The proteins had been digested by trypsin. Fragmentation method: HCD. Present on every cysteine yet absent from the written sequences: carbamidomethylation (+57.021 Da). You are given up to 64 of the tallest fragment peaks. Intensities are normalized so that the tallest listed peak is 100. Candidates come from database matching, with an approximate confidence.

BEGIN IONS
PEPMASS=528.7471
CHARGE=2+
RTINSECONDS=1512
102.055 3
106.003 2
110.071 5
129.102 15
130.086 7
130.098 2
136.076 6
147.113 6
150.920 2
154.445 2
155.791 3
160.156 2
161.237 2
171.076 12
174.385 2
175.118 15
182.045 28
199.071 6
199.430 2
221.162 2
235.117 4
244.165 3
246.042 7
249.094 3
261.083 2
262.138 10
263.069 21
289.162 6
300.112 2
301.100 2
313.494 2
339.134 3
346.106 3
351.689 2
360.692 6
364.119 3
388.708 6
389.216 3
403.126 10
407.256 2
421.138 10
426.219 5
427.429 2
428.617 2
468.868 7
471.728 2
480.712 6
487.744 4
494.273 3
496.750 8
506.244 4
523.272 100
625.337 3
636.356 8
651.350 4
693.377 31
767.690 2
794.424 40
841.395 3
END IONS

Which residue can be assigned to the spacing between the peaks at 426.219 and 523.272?
Peak-to-peak difference 97.053; matches proline (P), residue mass 97.053.

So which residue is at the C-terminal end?
Arginine, symbol R.

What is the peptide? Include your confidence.
DM[Oxidation]TGLPHNR
Conf.: 0.99

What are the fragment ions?
Imm-H	110.071
y1	175.118
b2-CH4SO	199.071
internal-PH	235.117
y4++	262.138
b2	263.069
y2	289.162
b3-H2O	346.106
b3	364.119
y7-H2O++	388.708
b4-H2O	403.126
b4	421.138
y3	426.219
precursor-CH4SO++	496.750
y4-NH3	506.244
y4	523.272
y5	636.356
y6	693.377
y7	794.424

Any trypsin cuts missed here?
No site was missed.

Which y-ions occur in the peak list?
y1, y2, y3, y4, y5, y6 and y7.